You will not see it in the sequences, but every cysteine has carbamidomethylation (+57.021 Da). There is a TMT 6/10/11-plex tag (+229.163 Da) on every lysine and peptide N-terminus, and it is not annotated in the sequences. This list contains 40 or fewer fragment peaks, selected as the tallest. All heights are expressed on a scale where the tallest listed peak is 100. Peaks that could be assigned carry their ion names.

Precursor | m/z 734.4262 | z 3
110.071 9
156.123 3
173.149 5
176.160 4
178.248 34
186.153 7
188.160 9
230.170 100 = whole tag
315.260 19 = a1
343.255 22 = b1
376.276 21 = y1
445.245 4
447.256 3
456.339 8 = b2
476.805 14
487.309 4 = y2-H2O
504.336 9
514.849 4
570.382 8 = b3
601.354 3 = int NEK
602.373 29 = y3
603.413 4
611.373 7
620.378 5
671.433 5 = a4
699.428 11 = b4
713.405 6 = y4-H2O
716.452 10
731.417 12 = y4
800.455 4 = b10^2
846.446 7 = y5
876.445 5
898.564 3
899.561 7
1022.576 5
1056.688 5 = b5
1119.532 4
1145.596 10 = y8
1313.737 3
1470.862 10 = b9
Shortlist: {"ILNEKPTTDEPEK": "99%"}
Modifications: only the fixed ones; Monoisotopic mass: 2200.2559 Da; Matched intensity: 64%; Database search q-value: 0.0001; Protein match: STE20-like serine/threonine-protein kinase (SLK, Q9H2G2); Residues: 380-392; Organism: Homo sapiens; Residues whose order the peaks leave open: P6-T8, P11-E12

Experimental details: Source organism: Homo sapiens. Conditions of this sample: material: secretome (cell culture supernatant). The proteins underwent trypsin digestion. These spectra were measured on Q Exactive.